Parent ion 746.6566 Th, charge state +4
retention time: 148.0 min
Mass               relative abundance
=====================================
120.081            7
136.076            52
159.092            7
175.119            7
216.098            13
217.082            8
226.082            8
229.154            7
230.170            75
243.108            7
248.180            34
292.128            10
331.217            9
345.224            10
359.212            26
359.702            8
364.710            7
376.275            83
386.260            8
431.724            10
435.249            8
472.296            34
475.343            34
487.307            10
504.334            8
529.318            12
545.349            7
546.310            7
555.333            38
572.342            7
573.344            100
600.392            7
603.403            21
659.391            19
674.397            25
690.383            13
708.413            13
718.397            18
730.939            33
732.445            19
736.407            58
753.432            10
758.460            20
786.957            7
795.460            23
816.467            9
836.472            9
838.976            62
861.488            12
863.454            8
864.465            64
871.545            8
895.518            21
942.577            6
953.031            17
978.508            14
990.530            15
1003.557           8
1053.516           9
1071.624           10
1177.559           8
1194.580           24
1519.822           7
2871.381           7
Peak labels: 376.275 [y1 +K[+229.1629]], 475.343 [y2 +V], 603.403 [y3 +Q], 732.445 [y4 +E], 861.488 [y5 +E], 990.530 [y6 +E], 674.397 [y7++ +K[+229.1629]], 730.939 [y8++ +I], 795.460 [y9++ +E], 838.976 [y10++ +S], 895.518 [y11++ +L], 953.031 [y12++ +D], 1003.557 [y13++ +T], 359.212 [b1 +[+229.1629]-E], 472.296 [b2 +L], 573.344 [b3 +T], 736.407 [b4 +Y], 864.465 [b5 +Q], 978.508 [b6 +N], 1194.580 [b8 +TD], 555.333 [b3-H2O], 718.397 [b4-H2O], 1177.559 [b8-NH3], 331.217 [a1], 545.349 [a3], 708.413 [a4], 836.472 [a5], 216.098 [int NT], 217.082 [int TD], 243.108 [int QN], 292.128 [int YQ], 487.307 [int K[+229.1629]E], 600.392 [int EIK[+229.1629]], 136.076 [imm Y], 230.170 [tag ion]
Sequence: [+229.1629]-ELTYQNTDLSEIK[+229.1629]EEEQVK[+229.1629] - firm
Mods: a TMT 6/10/11-plex tag on the N-terminus, a TMT 6/10/11-plex tag on K13 and a TMT 6/10/11-plex tag on K19; Formula: C122[13C]12H218N27[15N]3O45; Calculated monoisotopic mass: 2982.6006 Da; Mass error: -1.1 ppm; Bonds covered: 18 of 18; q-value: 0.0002; Measured neutral mass: 2982.597 Da; Order taken from the database: none

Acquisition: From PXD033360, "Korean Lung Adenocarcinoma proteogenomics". The sample is from Homo sapiens. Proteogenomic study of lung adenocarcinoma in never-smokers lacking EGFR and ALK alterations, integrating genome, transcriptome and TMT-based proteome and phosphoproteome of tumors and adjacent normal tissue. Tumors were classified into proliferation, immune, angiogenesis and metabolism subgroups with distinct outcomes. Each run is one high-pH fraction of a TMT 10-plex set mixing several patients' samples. Conditions of this sample: material: lung tissue; clinical group: never-smoker lung adenocarcinoma without EGFR or ALK alteration; extract: tryptic peptides, high-pH reversed-phase fraction, global proteome; fraction: 21. The protease used was trypsin. The instrument was Q Exactive, and the fragmentation method was HCD.